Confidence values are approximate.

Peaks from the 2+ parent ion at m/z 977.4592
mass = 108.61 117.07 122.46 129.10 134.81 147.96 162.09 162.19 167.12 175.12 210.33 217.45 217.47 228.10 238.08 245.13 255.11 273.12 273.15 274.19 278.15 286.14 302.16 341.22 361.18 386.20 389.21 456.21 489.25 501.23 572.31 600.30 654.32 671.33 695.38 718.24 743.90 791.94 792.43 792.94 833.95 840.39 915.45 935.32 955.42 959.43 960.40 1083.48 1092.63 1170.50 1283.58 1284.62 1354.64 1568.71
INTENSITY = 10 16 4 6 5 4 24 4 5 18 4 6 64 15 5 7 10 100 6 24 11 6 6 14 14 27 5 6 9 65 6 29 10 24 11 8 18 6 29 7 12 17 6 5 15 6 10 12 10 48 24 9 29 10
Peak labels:
* 117.07 = a1
* 175.12 = y1
* 245.13 = a2
* 255.11 = b2-H2O
* 273.12 = b2
* 286.14 = internal DVA
* 361.18 = y3
* 386.20 = b3
* 489.25 = y4
* 501.23 = b4
* 572.31 = a5
* 600.30 = b5
* 654.32 = b6-NH3
* 671.33 = b6
* 840.39 = y7
* 955.42 = y8
* 1083.48 = y9
* 1170.50 = y10
* 1283.58 = y11
* 1284.62 = b12-H2O
* 1354.64 = y12
* 1568.71 = y14
Peptide candidates:
1. [Carbamidomethyl]-SQIDVALSQDSTYQGER 0.75
Observed mass: 1952.904 Da

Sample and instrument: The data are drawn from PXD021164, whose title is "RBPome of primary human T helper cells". Sample from Homo sapiens. Conditions of this sample: material: induced regulatory CD4+ T cells; treatment: UV crosslinking; extract: oligo-dT RNA interactome capture eluate, RNase treated. Protease used: trypsin. Which instrument and fragmentation? Q Exactive HF and HCD.